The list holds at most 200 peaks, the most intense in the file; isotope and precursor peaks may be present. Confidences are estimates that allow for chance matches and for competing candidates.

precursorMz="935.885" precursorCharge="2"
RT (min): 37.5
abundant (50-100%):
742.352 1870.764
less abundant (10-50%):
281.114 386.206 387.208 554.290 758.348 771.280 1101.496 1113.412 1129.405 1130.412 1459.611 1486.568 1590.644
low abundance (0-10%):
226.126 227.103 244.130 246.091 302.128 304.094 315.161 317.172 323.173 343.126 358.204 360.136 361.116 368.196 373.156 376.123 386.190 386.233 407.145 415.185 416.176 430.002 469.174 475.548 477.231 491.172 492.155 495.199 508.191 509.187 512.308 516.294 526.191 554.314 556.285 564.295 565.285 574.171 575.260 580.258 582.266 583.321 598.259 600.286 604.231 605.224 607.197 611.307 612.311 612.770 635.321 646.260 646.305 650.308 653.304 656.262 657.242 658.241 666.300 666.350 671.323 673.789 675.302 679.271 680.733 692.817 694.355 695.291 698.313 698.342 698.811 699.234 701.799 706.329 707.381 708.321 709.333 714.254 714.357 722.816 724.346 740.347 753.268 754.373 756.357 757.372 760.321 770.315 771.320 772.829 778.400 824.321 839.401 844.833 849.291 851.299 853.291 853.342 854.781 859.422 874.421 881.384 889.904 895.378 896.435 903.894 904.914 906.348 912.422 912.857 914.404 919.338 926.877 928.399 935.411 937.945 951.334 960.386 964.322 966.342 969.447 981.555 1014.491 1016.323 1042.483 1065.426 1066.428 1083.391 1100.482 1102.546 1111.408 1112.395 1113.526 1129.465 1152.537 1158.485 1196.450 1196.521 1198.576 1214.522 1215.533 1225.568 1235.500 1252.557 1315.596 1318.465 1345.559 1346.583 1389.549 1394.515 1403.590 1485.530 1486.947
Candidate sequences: {"KDAAPAGM(ox)PGGMGGMGGMDF": "weak, 50%", "KDAAPAGMPGGM(ox)GGMGGMDF": "weak, 45%"}
The doubt is over which residue is modified.
Source protein: Chaperonin GroEL (groEL, P0CB35) | Protein positions: 527-546
Assignments (first sequence): 281.114 is y2 | 469.174 is y4 | 526.191 is y5 | 657.242 is y6 | 714.254 is y7 | 771.280 is y8 | 1113.412 is y12 | 1485.530 is y16 | 244.130 is b2 | 315.161 is b3 | 386.206 is b4 | 554.290 is b6 | 611.307 is b7 | 758.348 is b8 | 912.422 is b10 | 969.447 is b11 | 1100.482 is b12 | 1214.522 is b14 | 1345.559 is b15 | 701.799 is b16^2+ | 1459.611 is b17 | 1590.644 is b18 | 853.342 is b19^2+ | 508.191 is y5-H2O | 753.268 is y8-H2O | 1196.450 is y13-CH4SO | 227.103 is b2-NH3 | 368.196 is b4-H2O | 694.355 is b8-CH4SO | 740.347 is b8-H2O | 895.378 is b10-NH3 | 1196.521 is b14-H2O | 844.833 is b19-NH3^2+ | 583.321 is a7 | 926.877 is prec-H2O^2+ | 1870.764 is prec | 246.091 is internal GGM | 304.094 is internal GMD | 361.116 is internal GGMD | 373.156 is internal PAGM(ox) | 387.208 is b4 13C | 612.311 is b7 13C | 658.241 is y6 13C | 1215.533 is b14 13C

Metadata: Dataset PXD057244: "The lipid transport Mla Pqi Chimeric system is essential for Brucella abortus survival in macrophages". The specimen is from Brucella abortus. Conditions of this sample: material: cell lysate; extract: Strep-tag affinity pull-down of MpcA (MagStrep XT beads). Protease used: trypsin. Note that the instrument was timsTOF Pro.